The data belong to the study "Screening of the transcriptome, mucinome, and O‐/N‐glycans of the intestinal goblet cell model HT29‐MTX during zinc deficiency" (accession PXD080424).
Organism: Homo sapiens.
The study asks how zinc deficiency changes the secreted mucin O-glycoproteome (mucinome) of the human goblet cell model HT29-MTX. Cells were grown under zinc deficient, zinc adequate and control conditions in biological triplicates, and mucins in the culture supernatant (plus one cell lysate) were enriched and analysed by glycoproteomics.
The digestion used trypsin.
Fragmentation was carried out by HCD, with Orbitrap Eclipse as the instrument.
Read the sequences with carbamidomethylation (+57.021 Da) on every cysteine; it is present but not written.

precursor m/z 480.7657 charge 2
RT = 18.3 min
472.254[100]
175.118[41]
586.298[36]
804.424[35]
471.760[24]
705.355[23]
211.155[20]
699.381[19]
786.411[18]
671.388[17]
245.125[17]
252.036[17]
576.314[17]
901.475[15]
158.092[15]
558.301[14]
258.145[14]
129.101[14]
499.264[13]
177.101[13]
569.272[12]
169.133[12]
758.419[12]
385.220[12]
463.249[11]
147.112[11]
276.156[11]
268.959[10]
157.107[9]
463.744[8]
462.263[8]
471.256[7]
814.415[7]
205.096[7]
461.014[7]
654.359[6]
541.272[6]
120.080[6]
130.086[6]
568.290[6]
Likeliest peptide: RLDNSTVR
Chance of being right: 0.98
Mods: none
Calculated mass: 959.5148 Da
Precursor mass error: +2.1 ppm
Intensity explained: 56%
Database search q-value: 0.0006
Protein: Liprin-alpha-2 (PPFIA2, O75334)
Species: Homo sapiens
Specificity: one end was not made by the enzyme
Fragment ions:
ion	m/z
y1	175.118
y4	462.263
y5	576.314
y7	804.424
b3	385.220
b4	499.264
b5	586.298
b7	786.411
y1-18	157.107
y1-17	158.092
y5-18	558.301
b5-18	568.290
b5-17	569.272
a7	758.419
precursor-18^2+	471.760
precursor-17^2+	472.254